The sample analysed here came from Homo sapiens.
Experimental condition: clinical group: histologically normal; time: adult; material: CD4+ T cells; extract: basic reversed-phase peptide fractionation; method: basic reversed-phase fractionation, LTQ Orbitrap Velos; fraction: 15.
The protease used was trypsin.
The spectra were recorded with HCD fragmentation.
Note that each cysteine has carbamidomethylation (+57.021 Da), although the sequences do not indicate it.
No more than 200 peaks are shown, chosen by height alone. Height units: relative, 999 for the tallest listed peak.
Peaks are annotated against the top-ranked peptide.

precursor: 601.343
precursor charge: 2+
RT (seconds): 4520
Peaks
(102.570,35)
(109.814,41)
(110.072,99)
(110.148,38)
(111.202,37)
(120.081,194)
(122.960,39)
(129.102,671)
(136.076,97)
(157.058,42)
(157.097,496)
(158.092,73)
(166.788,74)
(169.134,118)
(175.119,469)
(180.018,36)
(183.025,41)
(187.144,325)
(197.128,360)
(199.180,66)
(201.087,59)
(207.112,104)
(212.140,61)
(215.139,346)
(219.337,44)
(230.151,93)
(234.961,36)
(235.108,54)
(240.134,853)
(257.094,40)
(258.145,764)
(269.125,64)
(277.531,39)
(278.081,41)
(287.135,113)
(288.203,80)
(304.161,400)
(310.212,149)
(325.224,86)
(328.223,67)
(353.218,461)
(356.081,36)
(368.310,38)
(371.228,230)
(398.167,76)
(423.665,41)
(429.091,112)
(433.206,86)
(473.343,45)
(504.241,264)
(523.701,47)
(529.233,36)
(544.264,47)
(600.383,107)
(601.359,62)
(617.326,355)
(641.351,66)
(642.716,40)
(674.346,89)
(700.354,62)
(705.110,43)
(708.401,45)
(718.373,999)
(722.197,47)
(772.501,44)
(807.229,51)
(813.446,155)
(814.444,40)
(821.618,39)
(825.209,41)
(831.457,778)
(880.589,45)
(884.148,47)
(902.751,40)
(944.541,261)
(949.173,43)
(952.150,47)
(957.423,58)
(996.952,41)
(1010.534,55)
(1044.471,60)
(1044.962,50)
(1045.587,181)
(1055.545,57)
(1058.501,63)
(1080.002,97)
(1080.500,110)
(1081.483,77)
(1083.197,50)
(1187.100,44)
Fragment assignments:
y1: 175.119
y2: 304.161
y3: 433.206
y4: 504.241
y5: 617.326
y6: 718.373
y7: 831.457
y8: 944.541
y9: 1045.587
b1: 157.097
b2: 258.145
b3: 371.228
y1-NH3: 158.092
y2-NH3: 287.135
y7-H2O: 813.446
b2-H2O: 240.134
b3-H2O: 353.218
a1: 129.102
a2: 230.151
TL-CO internal: 187.144
TL-H2O internal: 197.128
AE internal: 201.087
TL internal: 215.139
TLL-H2O internal: 310.212
TLL internal: 328.223
y7-H2O 13C: 814.444
Best match: (carb)-LTLLTLAEER
Assignment confidence: 99%
Modified residues: carbamylation on the N-terminus | Share of listed intensity explained: 70% | Protein match: Protein THEMIS (THEMIS, Q8N1K5) | Protein positions: 568-577 | Measured neutral mass: 1200.671 Da | Order not fixed by the main ion series: none